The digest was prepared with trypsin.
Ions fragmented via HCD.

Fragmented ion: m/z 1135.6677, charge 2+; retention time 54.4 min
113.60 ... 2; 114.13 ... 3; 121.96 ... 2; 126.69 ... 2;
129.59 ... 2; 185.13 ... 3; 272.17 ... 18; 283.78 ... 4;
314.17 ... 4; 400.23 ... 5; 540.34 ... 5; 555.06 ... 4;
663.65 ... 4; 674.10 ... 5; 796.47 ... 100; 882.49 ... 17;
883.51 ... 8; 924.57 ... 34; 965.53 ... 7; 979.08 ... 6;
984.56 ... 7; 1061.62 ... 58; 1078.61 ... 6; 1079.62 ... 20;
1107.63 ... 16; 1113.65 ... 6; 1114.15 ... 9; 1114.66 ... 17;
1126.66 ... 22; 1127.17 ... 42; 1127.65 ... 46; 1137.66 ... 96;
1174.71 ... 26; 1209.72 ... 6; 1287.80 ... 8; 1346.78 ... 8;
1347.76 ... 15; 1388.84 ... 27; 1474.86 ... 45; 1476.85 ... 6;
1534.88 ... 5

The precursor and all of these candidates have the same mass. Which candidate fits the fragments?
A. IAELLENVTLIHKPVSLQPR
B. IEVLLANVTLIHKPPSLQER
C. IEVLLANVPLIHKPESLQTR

It is A, IAELLENVTLIHKPVSLQPR. b and y ion matches: 16 for A, 0 for B and 0 for C.

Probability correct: 0.99
Assignments:
b2	185.13
y2	272.17
b3	314.17
y3	400.23
b5	540.34
y7	796.47
b8	882.49
y8	924.57
b9-H2O	965.53
y17^2	979.08
y9	1061.62
b10-H2O	1078.61
b10-NH3	1079.62
precursor-H2O^2	1126.66
precursor-NH3^2	1127.17
y10	1174.71
b11	1209.72
y11	1287.80
b12	1346.78
y12	1388.84
b13	1474.86